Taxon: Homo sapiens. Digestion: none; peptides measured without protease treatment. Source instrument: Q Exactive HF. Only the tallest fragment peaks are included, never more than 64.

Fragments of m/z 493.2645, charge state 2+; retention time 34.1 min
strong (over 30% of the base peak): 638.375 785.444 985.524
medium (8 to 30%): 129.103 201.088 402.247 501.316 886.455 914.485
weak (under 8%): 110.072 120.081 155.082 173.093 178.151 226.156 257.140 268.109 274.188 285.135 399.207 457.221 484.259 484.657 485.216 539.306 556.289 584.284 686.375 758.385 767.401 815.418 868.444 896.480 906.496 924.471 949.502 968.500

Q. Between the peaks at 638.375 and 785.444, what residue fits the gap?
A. The separation is 147.069, consistent with phenylalanine (F) at residue mass 147.068.

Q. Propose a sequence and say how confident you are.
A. AEFHVQRV
Confidence in the match: very high, 99%

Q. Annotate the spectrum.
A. parent 985.524, y6 785.444, y5 638.375, y4 501.316, y3 402.247, b2 201.088, y7 914.485, y7-H2O 896.480, b4 485.216, a2 173.093, immonium F 120.081, b7 868.444, immonium H 110.072, a4 457.221, internal FH 285.135, b5 584.284, internal FH-CO 257.140, y2 274.188, parent-H2O²⁺ 484.259, a5 556.289

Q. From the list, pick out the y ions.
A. y2, y3, y4, y5, y6 and y7.

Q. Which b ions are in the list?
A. b2, b4, b5 and b7.

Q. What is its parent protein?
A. Peroxisome assembly protein 26 (PEX26, Q7Z412), residues 160 to 167.

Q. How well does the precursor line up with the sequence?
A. Calculated m/z: 493.2643; error: +0.3 ppm.